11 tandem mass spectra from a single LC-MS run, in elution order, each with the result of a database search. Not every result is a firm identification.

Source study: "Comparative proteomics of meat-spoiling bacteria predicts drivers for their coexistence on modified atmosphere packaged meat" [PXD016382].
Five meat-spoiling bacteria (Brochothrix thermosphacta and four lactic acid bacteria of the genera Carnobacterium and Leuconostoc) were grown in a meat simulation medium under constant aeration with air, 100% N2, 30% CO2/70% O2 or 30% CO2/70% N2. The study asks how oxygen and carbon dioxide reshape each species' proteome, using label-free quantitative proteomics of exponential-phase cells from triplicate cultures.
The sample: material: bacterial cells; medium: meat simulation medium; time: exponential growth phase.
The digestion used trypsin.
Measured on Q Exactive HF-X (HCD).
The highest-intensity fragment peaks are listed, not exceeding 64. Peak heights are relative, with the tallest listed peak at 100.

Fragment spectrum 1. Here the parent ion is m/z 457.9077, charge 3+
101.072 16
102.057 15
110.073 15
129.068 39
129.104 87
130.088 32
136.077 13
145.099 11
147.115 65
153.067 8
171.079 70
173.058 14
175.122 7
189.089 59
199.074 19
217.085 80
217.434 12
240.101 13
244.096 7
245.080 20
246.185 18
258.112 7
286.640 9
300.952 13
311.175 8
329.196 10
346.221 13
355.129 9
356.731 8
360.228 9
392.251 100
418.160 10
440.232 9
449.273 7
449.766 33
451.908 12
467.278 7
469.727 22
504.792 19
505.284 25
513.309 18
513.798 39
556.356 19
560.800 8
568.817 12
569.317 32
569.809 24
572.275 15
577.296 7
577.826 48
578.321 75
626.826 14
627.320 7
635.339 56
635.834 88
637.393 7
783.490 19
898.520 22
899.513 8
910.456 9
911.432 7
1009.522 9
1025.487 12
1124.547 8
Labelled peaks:
y1 147.115
y2 246.185
y3 360.228
y5 556.356
y6²⁺ 356.731
y7 783.490
y7²⁺ 392.251
y8 898.520
y8²⁺ 449.766
y9²⁺ 513.798
y10²⁺ 578.321
y11²⁺ 635.834
b2 217.085
y1-H2O 129.104
y1-NH3 130.088
y9-NH3²⁺ 505.284
y10-H2O²⁺ 569.317
y10-NH3²⁺ 569.809
y11-H2O²⁺ 626.826
y11-NH3²⁺ 627.320
b2-H2O 199.074
a2 189.089
prec-H2O³⁺ 451.908
internal EQ-H2O 240.101
internal QN(+0.98) 244.096
internal DE 245.080
internal EQ 258.112
internal PVN 311.175
internal N(+0.98)ARP 440.232
internal RPVN 467.278
imm. Q 101.072
imm. E 102.057
What it could be:
1) TDEQN(+0.98)ARPVNVK (confident)
Formula: C56H94N18O22 | Observed mass: 1370.701 Da

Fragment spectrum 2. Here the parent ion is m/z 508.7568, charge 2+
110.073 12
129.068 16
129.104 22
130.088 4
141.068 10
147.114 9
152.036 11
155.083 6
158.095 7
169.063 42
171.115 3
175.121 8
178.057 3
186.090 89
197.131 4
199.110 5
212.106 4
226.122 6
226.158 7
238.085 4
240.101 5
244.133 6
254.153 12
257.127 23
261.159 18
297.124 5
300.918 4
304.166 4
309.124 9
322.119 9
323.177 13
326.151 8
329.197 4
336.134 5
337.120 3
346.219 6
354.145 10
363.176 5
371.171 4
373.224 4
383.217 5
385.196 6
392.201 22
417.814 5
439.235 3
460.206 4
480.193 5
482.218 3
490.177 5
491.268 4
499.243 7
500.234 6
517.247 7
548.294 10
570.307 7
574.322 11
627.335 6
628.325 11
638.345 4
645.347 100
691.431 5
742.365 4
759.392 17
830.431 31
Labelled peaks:
y1 147.114
y2 261.159
y3 392.201
y4 491.268
y5 548.294
y6 645.347
y6²⁺ 323.177
y7 759.392
y8 830.431
b2 186.090
b3 257.127
b4 371.171
y1-H2O 129.104
y1-NH3 130.088
y2-NH3 244.133
y6-NH3 628.325
y7-NH3 742.365
b2-NH3 169.063
b3-NH3 240.101
b4-NH3 354.145
a2 158.095
internal PG 155.083
internal NP 212.106
internal PGV 254.153
internal PGVM 385.196
internal PGVMN 499.243
What it could be:
1) GQANPGVMNK as its M+1 isotope (fairly confident)
Formula: C41H70N14O14S | Observed mass: 1015.499 Da (M+1 peak)

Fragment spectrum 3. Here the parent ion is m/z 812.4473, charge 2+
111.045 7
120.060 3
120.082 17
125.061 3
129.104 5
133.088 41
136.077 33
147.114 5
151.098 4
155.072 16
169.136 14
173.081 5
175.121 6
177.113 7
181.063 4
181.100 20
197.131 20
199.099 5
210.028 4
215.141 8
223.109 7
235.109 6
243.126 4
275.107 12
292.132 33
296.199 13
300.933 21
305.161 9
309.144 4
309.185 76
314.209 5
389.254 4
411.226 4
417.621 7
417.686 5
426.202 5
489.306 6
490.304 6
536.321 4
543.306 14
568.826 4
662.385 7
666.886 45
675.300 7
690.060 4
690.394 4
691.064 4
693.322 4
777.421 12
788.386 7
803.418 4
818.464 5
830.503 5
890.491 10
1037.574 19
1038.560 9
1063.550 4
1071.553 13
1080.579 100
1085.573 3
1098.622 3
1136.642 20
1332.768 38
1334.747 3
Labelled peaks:
y1 147.114
y3 389.254
y4 490.304
y6 662.385
y7 777.421
y9 1037.574
y10 1136.642
y10²⁺ 568.826
y12 1332.768
y12²⁺ 666.886
b2 292.132
y1-H2O 129.104
b2-NH3 275.107
internal PVV 296.199
imm. F 120.082
imm. Y 136.077
What it could be:
1) YQPVVFLDATTGK(+57.02)K (leaning)
Observed mass: 1622.880 Da

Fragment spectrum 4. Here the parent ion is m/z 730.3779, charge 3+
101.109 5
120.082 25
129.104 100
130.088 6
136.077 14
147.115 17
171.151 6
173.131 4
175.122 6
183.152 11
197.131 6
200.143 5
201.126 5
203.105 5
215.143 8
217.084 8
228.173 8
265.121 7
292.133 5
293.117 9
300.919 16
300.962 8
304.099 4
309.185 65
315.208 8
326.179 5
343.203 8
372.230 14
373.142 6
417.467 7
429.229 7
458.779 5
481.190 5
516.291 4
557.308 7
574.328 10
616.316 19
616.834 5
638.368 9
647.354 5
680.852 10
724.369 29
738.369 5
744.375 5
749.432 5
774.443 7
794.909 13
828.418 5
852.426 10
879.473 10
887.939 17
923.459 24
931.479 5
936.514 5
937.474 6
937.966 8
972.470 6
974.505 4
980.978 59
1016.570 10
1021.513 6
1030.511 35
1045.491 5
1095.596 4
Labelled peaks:
y1 147.115
y3 315.208
y4 372.230
y6 647.354
y8²⁺ 458.779
y9²⁺ 516.291
y12²⁺ 680.852
y13²⁺ 738.369
y14²⁺ 794.909
y15²⁺ 852.426
y16²⁺ 887.939
y17²⁺ 923.459
y18²⁺ 980.978
y19²⁺ 1030.511
b2 228.173
b3 343.203
b8 828.418
b17²⁺ 937.474
b19²⁺ 1021.513
y1-H2O 129.104
y1-NH3 130.088
y2-H2O 200.143
y2-NH3 201.126
y18-NH3²⁺ 972.470
b3-NH3 326.179
a1 101.109
prec-NH3³⁺ 724.369
internal DAAD 373.142
imm. F 120.082
What it could be:
1) KVDAADIDEAEDRIFQGPAK as its M+1 isotope (confident)
Formula: C94H150N26O34 | Observed mass: 2188.112 Da (M+1 peak)

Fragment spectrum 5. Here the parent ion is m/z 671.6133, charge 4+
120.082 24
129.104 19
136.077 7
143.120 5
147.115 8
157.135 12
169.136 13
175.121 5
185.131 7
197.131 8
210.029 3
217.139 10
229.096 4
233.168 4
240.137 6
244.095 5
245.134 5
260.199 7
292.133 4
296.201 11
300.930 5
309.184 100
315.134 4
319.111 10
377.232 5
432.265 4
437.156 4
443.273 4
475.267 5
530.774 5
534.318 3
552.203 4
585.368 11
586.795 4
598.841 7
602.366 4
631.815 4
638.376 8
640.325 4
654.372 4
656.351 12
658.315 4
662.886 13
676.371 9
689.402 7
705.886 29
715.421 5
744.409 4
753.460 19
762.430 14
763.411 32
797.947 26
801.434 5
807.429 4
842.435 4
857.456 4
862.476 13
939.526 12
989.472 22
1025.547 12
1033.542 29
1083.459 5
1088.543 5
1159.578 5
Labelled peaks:
y1 147.115
y2 260.199
y5 585.368
y7 753.460
y7²⁺ 377.232
y9 939.526
y10²⁺ 534.318
y11²⁺ 598.841
y12²⁺ 656.351
y13²⁺ 705.886
y14²⁺ 762.430
y15²⁺ 797.947
b2 245.134
b9 989.472
b10 1088.543
b11 1159.578
y1-H2O 129.104
a2 217.139
What it could be:
1) LMEKVEDSGVAIVDEKGEPAPEVLK as its M+1 isotope (confident)
Formula: C117H196N28O41S | Observed mass: 2682.424 Da (M+1 peak)

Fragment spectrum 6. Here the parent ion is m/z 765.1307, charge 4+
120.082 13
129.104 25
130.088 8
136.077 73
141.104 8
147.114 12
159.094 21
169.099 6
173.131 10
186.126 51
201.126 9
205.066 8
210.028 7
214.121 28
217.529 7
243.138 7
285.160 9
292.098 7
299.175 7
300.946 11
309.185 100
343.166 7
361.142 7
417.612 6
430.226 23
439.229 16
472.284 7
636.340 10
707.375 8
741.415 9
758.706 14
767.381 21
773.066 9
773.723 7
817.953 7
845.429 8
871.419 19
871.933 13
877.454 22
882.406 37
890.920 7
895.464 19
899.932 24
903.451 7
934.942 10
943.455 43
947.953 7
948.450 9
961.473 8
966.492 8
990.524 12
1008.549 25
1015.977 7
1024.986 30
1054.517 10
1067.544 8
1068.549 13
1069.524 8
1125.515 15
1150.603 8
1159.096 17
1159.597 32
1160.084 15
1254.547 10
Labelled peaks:
y1 147.114
y7 767.381
y8 882.406
y10 1125.515
y11 1254.547
y15²⁺ 871.419
y16²⁺ 899.932
y17²⁺ 943.455
y18²⁺ 1024.986
b6 636.340
b7 707.375
b9 895.464
b10 1008.549
b18²⁺ 966.492
y1-H2O 129.104
y1-NH3 130.088
y16-H2O²⁺ 890.920
y17-NH3²⁺ 934.942
y18-H2O²⁺ 1015.977
b9-H2O 877.454
b9-H2O²⁺ 439.229
b10-H2O 990.524
internal SL-CO 173.131
internal SL 201.126
imm. F 120.082
imm. Y 136.077
imm. W 159.094
What it could be:
1) KYATTAATSLYSGPYKVEGWN(+0.98)GTNNSFK as its M+1 isotope (fairly confident)
Formula: C138H202N34O45 | Observed mass: 3056.494 Da (M+1 peak)

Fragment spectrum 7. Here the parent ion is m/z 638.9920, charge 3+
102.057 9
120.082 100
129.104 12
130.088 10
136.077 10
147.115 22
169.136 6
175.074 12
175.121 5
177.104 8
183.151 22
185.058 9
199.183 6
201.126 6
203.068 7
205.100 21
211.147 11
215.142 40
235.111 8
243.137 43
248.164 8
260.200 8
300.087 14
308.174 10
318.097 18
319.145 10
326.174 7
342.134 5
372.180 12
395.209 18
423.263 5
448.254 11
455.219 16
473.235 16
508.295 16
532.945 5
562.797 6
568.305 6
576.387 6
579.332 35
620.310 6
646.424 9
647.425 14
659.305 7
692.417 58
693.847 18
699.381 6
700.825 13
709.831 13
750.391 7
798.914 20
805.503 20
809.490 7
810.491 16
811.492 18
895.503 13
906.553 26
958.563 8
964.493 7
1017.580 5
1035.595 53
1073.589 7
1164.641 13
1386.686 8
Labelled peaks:
y1 147.115
y2 260.200
y3 423.263
y9²⁺ 562.797
y10²⁺ 620.310
y11 1386.686
y11²⁺ 693.847
y12²⁺ 750.391
y13²⁺ 798.914
y13³⁺ 532.945
b2 205.100
b3 319.145
y1-H2O 129.104
y1-NH3 130.088
y7-H2O 964.493
a2 177.104
imm. F 120.082
imm. Y 136.077
What it could be:
1) FGNPIFDAAW(+15.99)NKDYIK (leaning)
Observed mass: 1913.954 Da

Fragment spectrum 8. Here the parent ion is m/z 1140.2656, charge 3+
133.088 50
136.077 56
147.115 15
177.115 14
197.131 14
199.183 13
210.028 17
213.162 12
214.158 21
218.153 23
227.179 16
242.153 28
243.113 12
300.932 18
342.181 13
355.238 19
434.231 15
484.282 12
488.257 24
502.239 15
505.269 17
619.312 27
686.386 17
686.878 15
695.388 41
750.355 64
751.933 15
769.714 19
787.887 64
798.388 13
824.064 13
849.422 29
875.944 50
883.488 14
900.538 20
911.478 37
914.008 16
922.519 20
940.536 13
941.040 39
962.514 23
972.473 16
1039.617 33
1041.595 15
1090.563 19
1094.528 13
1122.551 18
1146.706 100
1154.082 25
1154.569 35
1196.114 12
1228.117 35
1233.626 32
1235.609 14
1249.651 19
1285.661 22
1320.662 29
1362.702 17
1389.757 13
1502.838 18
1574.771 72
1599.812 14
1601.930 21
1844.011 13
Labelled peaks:
y1 147.115
y2 218.153
y4 434.231
y5 505.269
y6 619.312
y7 750.355
y8 849.422
y9 962.514
y10 1090.563
y13 1362.702
y15 1574.771
y15²⁺ 787.887
b2 242.153
b3 355.238
b4 484.282
b7 900.538
b11 1389.757
b11²⁺ 695.388
b12 1502.838
b12²⁺ 751.933
b13 1601.930
b15 1844.011
b15²⁺ 922.519
b11-H2O²⁺ 686.386
b11-NH3²⁺ 686.878
b15-NH3²⁺ 914.008
a2 214.158
internal LL-CO 199.183
internal IV 213.162
internal LL 227.179
internal NQ 243.113
internal VNQ 342.181
imm. Y 136.077
What it could be:
1) QLLEIFRPTQYIVNQPDGSQQLVMNATDAK as its M+1 isotope (fairly confident)
Formula: C150H241N41O48S | Observed mass: 3417.775 Da (M+1 peak)

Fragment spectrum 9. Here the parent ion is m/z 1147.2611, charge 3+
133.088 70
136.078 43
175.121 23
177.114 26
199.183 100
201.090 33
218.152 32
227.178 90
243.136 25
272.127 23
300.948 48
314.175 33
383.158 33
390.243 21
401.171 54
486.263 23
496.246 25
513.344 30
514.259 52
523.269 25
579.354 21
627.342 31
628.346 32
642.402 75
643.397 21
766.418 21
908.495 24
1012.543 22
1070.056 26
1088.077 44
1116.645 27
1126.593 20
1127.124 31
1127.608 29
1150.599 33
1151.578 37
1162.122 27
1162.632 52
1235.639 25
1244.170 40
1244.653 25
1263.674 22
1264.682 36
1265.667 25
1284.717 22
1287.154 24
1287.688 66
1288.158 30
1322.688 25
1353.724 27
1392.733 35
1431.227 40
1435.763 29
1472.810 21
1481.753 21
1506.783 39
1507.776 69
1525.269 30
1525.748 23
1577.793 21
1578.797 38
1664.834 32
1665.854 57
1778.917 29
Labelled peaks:
y1 175.121
y6 642.402
y18²⁺ 1012.543
y19²⁺ 1070.056
y20²⁺ 1126.593
y21²⁺ 1162.122
y23²⁺ 1287.154
y24²⁺ 1322.688
b2 227.178
b3 390.243
a2 199.183
imm. Y 136.078
y21²⁺ isotope 1162.632
What it could be:
1) IIYSTSEASYALDAYETSPIDYITKPISAVR as its M+2 isotope (fairly confident)
Formula: C156H241N35O52 | Observed mass: 3438.761 Da (M+2 peak)

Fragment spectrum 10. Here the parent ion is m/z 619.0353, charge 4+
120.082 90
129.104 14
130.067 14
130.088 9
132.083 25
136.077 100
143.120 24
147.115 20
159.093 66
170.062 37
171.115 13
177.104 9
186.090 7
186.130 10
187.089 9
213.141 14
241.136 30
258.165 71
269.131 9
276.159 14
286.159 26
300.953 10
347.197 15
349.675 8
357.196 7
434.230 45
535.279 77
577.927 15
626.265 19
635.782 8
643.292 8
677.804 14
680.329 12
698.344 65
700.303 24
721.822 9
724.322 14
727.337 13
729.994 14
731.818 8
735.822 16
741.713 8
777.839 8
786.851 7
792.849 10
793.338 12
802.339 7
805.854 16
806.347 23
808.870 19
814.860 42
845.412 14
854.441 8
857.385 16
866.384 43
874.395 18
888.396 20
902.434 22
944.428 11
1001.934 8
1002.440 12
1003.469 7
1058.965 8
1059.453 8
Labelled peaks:
y1 147.115
y2 276.159
y3 347.197
y4 434.230
y5 535.279
y6 698.344
y6²⁺ 349.675
y7 845.412
y8 902.434
y12²⁺ 677.804
y13²⁺ 727.337
y14²⁺ 808.870
y15²⁺ 866.384
y17²⁺ 944.428
y19²⁺ 1058.965
b2 286.159
b3 357.196
b6 643.292
b8 857.385
y1-H2O 129.104
y1-NH3 130.088
y6-H2O 680.329
b6-NH3 626.265
b9-H2O 1002.440
a2 258.165
internal VA-CO 143.120
internal VA 171.115
internal AN 186.090
imm. F 120.082
imm. Y 136.077
imm. W 159.093
What it could be:
1) WVANDGVDYVLEATGFYTSAEK + a calcium ion in place of two protons (+37.947 Da) (site open) (fairly confident)
Observed mass: 2472.112 Da

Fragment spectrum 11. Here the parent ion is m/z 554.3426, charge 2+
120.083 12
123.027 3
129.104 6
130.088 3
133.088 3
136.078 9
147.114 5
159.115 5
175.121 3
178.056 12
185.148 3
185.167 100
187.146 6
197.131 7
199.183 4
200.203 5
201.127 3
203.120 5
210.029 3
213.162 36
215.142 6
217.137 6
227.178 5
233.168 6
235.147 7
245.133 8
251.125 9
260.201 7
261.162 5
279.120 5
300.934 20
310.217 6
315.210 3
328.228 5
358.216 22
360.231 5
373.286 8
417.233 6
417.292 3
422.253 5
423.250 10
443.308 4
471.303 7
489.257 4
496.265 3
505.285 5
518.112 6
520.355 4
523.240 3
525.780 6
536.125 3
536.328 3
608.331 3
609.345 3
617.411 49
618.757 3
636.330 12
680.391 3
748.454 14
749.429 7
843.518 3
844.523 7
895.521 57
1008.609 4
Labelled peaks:
y1 147.114
y2 260.201
y3 373.286
y4 520.355
y5 617.411
y6 748.454
y7 895.521
y8 1008.609
b2 213.162
b3 360.231
y1-H2O 129.104
y1-NH3 130.088
a2 185.167
internal LI-CO 199.183
internal PF-CO 217.137
internal LI 227.178
internal IF-CO 233.168
internal PF 245.133
internal FM-CO 251.125
internal IF 261.162
internal FM 279.120
internal PFL 358.216
internal PFLI 471.303
internal IFMP 489.257
internal FMPF 523.240
imm. F 120.083
What it could be:
1) VIFMPFLIK (confident)
Formula: C57H90N10O10S | Observed mass: 1106.671 Da | Termini: one end was not made by the enzyme